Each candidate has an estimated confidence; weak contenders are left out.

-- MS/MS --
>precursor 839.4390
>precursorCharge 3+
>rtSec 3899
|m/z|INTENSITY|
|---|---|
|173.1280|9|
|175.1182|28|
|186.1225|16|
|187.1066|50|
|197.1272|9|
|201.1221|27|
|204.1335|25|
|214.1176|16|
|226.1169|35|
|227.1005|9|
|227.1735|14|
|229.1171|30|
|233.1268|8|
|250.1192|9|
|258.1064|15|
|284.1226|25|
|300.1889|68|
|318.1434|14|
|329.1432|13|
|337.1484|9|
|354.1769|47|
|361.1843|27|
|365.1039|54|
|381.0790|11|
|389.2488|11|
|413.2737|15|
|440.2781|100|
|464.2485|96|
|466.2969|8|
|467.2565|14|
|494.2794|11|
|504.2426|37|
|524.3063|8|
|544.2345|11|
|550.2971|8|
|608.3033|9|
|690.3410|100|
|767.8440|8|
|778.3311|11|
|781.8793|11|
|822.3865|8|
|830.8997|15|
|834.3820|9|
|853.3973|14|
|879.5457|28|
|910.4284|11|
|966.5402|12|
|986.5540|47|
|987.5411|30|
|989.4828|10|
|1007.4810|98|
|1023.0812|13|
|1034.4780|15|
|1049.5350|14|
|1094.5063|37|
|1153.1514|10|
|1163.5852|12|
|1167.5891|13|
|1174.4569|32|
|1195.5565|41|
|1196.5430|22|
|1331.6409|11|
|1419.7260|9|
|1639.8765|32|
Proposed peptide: SVLLAQELPQQLTSPGYPEPYGK with an M+1 precursor
Estimated confidence: leaning
Close rivals: SVLLAQELPQ[Deamidated]QLTSPGYPEPYGK (doubtful)
Precursor neutral mass: 2515.295 Da (M+1 peak)
Identified fragments (top candidate):
y2-H2O: 186.1225
b2: 187.1066
y2: 204.1335
b3: 300.1889
int. PGY: 318.1434
int. AQE: 329.1432
int. PQQ: 354.1769
b4: 413.2737
y4: 464.2485
b5-H2O: 466.2969
int. LPQQ: 467.2565
y9^2+: 504.2426
int. PGYPE: 544.2345
y6: 690.3410
y7: 853.3973
y8: 910.4284
y9: 1007.4810
y10: 1094.5063
y11: 1195.5565

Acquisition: Sample origin: Homo sapiens. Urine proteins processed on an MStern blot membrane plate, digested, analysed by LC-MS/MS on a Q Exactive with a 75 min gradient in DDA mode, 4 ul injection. The sample: material: urine; method: MStern blot, Q Exactive, 75 min gradient, DDA. Fragmentation: HCD.